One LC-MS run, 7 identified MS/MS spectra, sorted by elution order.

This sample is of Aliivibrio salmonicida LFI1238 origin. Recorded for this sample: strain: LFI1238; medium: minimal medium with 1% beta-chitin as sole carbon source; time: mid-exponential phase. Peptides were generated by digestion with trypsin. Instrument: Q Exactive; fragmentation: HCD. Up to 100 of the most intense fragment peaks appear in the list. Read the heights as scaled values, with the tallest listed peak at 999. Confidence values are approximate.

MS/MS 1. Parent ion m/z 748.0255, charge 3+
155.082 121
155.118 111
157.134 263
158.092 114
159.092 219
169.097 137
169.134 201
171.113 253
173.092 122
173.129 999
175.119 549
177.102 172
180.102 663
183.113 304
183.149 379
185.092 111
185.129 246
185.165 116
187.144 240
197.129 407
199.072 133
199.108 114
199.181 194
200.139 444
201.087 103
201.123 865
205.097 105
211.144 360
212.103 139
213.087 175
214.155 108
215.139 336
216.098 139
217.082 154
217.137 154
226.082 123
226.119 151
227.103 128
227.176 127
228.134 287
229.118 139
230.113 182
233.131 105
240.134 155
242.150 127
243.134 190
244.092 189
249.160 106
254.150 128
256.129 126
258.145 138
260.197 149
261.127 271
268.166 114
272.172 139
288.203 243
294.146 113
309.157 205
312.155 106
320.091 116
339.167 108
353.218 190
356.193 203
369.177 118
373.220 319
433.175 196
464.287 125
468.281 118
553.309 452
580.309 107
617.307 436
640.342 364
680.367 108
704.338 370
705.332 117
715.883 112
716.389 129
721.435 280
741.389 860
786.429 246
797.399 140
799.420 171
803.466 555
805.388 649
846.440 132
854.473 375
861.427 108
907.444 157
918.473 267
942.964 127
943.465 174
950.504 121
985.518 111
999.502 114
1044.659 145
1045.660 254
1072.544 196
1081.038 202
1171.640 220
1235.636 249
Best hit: TVITATQMMESMITSPM[+15.9949]PTR, probability 0.90
Formula: C92H160N24O32S4 | Protein's organism: Aliivibrio salmonicida | Stretches of unproven order: T1-V2, I3-M8, M9-M12, P16-M17, P18-T19
Annotation:
mz,ion
158.092,y1-NH3
173.129,a2
175.119,y1
183.113,b2-H2O
201.123,b2
309.157,y5 2+
356.193,y3-NH3
373.220,y3
433.175,TSPM[+15.9949] internal
468.281,b5-H2O
553.309,y5-CH4SO
617.307,y5
640.342,y6-CH4SO
704.338,y6
741.389,y7-CH4SO
805.388,y7
846.440,b8
854.473,y8-CH4SO
918.473,y8
985.518,y9-CH4SO
1072.544,y10-CH4SO

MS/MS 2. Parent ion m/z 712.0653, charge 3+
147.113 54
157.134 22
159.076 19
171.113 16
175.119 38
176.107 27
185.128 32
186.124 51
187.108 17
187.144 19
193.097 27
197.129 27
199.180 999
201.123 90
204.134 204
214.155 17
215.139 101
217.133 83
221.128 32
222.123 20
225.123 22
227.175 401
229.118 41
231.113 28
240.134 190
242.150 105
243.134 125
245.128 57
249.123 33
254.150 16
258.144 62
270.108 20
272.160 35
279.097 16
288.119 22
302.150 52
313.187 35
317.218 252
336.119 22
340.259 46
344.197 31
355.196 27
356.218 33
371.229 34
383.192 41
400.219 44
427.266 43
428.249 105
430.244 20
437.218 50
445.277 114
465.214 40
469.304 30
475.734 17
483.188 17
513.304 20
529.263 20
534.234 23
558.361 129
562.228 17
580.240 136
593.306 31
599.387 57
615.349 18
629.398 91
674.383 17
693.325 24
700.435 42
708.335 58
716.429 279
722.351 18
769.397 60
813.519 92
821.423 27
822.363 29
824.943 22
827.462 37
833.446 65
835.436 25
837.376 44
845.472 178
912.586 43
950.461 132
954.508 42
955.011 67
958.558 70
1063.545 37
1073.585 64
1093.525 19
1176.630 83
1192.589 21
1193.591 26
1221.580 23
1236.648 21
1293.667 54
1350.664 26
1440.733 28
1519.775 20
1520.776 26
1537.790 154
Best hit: LIIEKPFGYDLESALQLGK, probability 0.99
Formula: C100H160N22O29 | Protein's organism: Aliivibrio salmonicida | Stretches of unproven order: none
Annotation:
mz,ion
147.113,y1
157.134,AL-CO internal
159.076,SA internal
171.113,LG internal
185.128,AL internal
186.124,y2-H2O
187.108,y2-NH3
199.180,a2
201.123,DL-CO internal
204.134,y2
214.155,LQ-CO internal
215.139,IE-CO internal
217.133,PF-CO internal
225.123,IE-H2O internal
227.175,b2
229.118,DL internal
240.134,EK-H2O internal
242.150,LQ internal
243.134,IE internal
245.128,PF internal
254.150,SAL-H2O internal
258.144,EK internal
270.108,ESA-H2O internal
272.160,SAL internal
279.097,YD internal
288.119,ESA internal
302.150,PFG internal
313.187,ALQ internal
317.218,y3
336.119,GYD internal
340.259,b3
355.196,EKP internal
356.218,IIE internal
371.229,IEK internal
400.219,SALQ internal
427.266,y4-H2O
428.249,y4-NH3
430.244,KPFG internal
445.277,y4
465.214,PFGY internal
469.304,b4
483.188,FGYD internal
558.361,y5
580.240,PFGYD internal
629.398,y6
693.325,PFGYDL internal
716.429,y7
769.397,y14 2+
827.462,y8-H2O
833.446,y15 2+
845.472,y8
954.508,y17 2+
955.011,y17 2+ isotope
958.558,y9
1073.585,y10
1176.630,b10
1236.648,y11
1293.667,y12
1440.733,y13
1519.775,y14-H2O
1520.776,y14-H2O isotope
1537.790,y14

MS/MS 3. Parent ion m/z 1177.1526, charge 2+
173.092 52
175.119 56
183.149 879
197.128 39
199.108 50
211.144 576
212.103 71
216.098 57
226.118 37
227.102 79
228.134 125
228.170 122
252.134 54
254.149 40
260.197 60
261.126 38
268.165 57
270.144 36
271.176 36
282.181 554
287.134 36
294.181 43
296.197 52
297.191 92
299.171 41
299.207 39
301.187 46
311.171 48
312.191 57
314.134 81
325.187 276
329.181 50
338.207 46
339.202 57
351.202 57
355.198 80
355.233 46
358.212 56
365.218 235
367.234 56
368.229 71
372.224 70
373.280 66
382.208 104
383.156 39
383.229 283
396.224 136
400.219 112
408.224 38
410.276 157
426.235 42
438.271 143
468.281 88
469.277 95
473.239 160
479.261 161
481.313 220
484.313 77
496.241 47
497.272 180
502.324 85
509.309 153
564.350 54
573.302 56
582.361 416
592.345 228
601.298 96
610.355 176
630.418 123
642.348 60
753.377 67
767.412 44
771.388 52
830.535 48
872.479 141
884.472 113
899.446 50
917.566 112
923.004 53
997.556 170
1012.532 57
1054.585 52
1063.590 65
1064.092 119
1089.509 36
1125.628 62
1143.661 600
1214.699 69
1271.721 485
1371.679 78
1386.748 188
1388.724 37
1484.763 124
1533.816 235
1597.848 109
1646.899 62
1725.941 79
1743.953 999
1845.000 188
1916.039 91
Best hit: GGLPIATPIFDGAPESSIKELLK, probability 0.99
Formula: C108H177N25O33 | Protein's organism: Aliivibrio salmonicida | Stretches of unproven order: G1-L3, P14-E15, S17-I18, L22-K23
Annotation:
mz,ion
226.118,GAP internal
228.134,b3
252.134,ATP-H2O internal
260.197,y2
268.165,GLP internal
270.144,ATP internal
282.181,PIA internal
294.181,TPI-H2O internal
297.191,a4
312.191,TPI internal
314.134,PES internal
325.187,b4
358.212,PIF internal
373.280,y3
383.229,PIAT internal
410.276,a5
438.271,b5
473.239,PIFD internal
481.313,a6
484.313,y4-H2O
502.324,y4
509.309,b6
582.361,a7
592.345,b7-H2O
601.298,PIFDGA internal
610.355,b7
630.418,y5
642.348,PESSIK internal
767.412,y14 2+
830.535,y7
872.479,y16 2+
917.566,y8
923.004,y17 2+
1054.585,y20-H2O 2+
1063.590,y20 2+
1064.092,y20 2+ isotope
1143.661,y10
1214.699,y11
1271.721,y12
1386.748,y13
1533.816,y14
1646.899,y15
1725.941,y16-H2O
1743.953,y16
1845.000,y17
1916.039,y18

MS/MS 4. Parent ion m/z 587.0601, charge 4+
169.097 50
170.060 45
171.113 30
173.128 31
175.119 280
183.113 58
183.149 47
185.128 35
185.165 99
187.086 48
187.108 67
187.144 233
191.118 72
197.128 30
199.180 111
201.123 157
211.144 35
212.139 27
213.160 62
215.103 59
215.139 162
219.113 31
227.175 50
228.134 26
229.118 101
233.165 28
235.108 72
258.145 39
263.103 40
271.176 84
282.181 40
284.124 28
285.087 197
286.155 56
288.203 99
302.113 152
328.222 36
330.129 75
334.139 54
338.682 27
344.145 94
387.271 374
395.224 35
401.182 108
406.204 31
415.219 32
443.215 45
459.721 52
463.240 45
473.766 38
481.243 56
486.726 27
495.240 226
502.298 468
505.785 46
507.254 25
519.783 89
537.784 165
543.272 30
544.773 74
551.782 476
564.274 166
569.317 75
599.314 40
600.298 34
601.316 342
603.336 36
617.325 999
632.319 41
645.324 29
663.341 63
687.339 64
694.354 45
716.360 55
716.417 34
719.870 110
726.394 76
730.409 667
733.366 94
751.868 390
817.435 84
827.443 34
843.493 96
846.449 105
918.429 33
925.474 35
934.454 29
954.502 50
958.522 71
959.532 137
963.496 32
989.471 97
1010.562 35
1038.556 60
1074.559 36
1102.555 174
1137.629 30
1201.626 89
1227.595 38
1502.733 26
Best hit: KM[+15.9949]VEREEAIVWDILDDVIR, probability 0.99
Formula: C103H169N27O33S | Protein's organism: Aliivibrio salmonicida | Stretches of unproven order: K1-E7
Annotation:
mz,ion
175.119,y1
185.128,AI internal
185.165,IV-CO internal
187.108,DV-CO internal
199.180,IL-CO internal
201.123,VE-CO internal
212.139,b2-CH4SO
213.160,IV internal
215.103,DV internal
227.175,IL internal
229.118,VE internal
271.176,y2-NH3
286.155,VW internal
288.203,y2
302.113,WD internal
330.129,EEA internal
344.145,LDD internal
387.271,y3
401.182,VWD internal
443.215,EEAI internal
459.721,b7 2+
463.240,b11 3+
486.726,b8-NH3 2+
495.240,b8 2+
502.298,y4
543.272,b9-NH3 2+
551.782,b9 2+
599.314,y5-H2O
600.298,y5-NH3
601.316,b10 2+
617.325,y5
694.354,b11 2+
730.409,y6
751.868,b12 2+
843.493,y7
918.429,b7
925.474,b8-CH4SO
958.522,y8
989.471,b8
1038.556,b9-CH4SO
1074.559,a9
1102.555,b9
1137.629,b10-CH4SO
1201.626,b10
1502.733,b12

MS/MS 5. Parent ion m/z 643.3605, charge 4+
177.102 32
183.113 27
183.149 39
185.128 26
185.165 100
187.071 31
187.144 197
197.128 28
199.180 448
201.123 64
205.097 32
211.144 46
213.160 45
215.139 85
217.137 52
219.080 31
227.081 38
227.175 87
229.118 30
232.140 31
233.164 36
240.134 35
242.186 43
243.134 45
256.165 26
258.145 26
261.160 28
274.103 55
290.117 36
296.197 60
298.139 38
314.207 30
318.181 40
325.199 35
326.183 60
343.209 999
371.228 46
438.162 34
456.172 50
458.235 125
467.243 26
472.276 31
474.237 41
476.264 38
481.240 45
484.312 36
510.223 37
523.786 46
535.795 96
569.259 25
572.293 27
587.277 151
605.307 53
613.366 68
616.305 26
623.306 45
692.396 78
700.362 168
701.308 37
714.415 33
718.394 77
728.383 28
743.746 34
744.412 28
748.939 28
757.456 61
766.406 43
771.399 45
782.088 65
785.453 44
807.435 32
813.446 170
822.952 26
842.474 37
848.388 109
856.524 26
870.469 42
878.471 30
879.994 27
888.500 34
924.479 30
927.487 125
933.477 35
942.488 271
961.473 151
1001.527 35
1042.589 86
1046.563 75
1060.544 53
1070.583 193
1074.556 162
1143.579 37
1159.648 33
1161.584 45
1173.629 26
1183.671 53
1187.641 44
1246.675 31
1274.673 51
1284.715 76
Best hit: LIDGRESVGFLVTIKELLEDPAR, probability 0.99
Formula: C115H192N30O36 | Protein's organism: Aliivibrio salmonicida | Stretches of unproven order: G4-S7, P21-R23
Annotation:
mz,ion
177.102,GF-CO internal
183.113,VT-H2O internal
185.165,LV-CO internal
187.144,TI-CO internal
197.128,TI-H2O internal
199.180,a2
201.123,VT internal
205.097,GF internal
213.160,LV internal
215.139,TI internal
227.175,b2
229.118,ID internal
233.164,FL-CO internal
240.134,KE-H2O internal
242.186,IK internal
243.134,EL internal
258.145,KE internal
261.160,FL internal
314.207,a3
318.181,GFL internal
325.199,y3-H2O
326.183,y3-NH3
343.209,y3
371.228,IKE internal
458.235,y4
472.276,TIKE internal
484.312,IKEL internal
535.795,y9 2+
587.277,y5
692.396,y12 2+
700.362,y6
743.746,y20 3+
748.939,y13 2+
771.399,b7
782.088,y21 3+
813.446,y7
842.474,y15-NH3 2+
870.469,b8
924.479,y8-H2O
927.487,b9
942.488,y8
1046.563,a10
1070.583,y9
1074.556,b10
1159.648,a11
1183.671,y10
1187.641,b11
1284.715,y11

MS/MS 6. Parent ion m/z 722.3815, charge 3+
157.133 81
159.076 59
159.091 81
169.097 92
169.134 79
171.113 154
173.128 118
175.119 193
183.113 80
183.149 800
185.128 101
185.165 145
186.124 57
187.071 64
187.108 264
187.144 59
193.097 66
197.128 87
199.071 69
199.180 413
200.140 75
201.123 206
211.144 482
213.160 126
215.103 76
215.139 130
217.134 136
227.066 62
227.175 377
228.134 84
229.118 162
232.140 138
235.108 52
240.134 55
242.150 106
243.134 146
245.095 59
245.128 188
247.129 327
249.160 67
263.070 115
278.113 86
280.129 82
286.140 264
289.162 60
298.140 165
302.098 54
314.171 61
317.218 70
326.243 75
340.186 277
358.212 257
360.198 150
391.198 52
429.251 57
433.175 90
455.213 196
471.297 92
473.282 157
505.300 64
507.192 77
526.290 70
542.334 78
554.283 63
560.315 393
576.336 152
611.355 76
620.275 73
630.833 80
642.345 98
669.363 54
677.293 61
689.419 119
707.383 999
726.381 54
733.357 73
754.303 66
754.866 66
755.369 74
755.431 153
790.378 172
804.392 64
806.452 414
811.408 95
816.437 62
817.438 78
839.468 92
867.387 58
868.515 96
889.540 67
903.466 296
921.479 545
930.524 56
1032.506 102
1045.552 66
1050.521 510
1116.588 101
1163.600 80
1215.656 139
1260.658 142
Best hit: IDGKEVLIM[+15.9949]SEYNILAIVE, probability 0.90
Formula: C97H161N21O32S | Protein's organism: Aliivibrio salmonicida | Stretches of unproven order: I1-D2, K4-V6, M9-N13, L15-A16, V18-E19
Annotation:
mz,ion
201.123,a2
229.118,b2
247.129,y2
286.140,b3
642.345,b6
754.866,b13 2+
755.369,b13 2+ isotope
755.431,b7
811.408,b14 2+
868.515,b8
903.466,b16 2+
1045.552,y9-H2O

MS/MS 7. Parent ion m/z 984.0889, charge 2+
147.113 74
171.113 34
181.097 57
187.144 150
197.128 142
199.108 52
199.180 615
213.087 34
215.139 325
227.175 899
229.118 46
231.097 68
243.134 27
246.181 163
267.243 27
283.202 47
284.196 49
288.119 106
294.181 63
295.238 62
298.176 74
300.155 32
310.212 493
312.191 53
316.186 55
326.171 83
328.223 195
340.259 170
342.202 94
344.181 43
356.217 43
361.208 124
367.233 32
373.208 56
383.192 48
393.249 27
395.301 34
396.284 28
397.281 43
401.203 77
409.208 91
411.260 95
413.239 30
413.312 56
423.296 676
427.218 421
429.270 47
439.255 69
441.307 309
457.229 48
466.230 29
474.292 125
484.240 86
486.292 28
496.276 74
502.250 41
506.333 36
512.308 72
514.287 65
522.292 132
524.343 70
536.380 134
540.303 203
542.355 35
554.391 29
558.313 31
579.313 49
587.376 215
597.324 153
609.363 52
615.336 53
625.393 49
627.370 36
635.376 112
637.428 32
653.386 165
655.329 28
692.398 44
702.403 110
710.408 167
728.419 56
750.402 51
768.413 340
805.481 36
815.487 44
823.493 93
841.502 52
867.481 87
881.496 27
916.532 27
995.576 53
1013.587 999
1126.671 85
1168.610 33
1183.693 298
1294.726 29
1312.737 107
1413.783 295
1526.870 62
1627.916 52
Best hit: LIITITEGIPTLDLLDVK, probability 0.99
Formula: C91H159N19O28 | Protein's organism: Aliivibrio salmonicida | Stretches of unproven order: none
Annotation:
mz,ion
147.113,y1
171.113,GI internal
181.097,PT-H2O internal
187.144,IT-CO internal
197.128,IT-H2O internal
199.108,PT internal
199.180,a2
213.087,TE-H2O internal
215.139,IT internal
227.175,b2
229.118,LD internal
231.097,TE internal
246.181,y2
288.119,TEG internal
294.181,IPT-H2O internal
298.176,TIT-H2O internal
300.155,EGI internal
310.212,IIT-H2O internal
312.191,IPT internal
316.186,TIT internal
328.223,IIT internal
340.259,b3
342.202,LDL internal
344.181,y3-NH3
361.208,y3
401.203,ITEG internal
413.312,a4
423.296,b4-H2O
427.218,PTLD internal
429.270,ITIT internal
441.307,b4
457.229,DLLD internal
474.292,y4
536.380,b5-H2O
540.303,PTLDL internal
554.391,b5
587.376,y5
637.428,b6-H2O
653.386,PTLDLL internal
702.403,y6
815.487,y7
823.493,b8-H2O
841.502,b8
916.532,y8
995.576,y9-H2O
1013.587,y9
1126.671,y10
1183.693,y11
1294.726,y12-H2O
1312.737,y12
1413.783,y13
1526.870,y14
1627.916,y15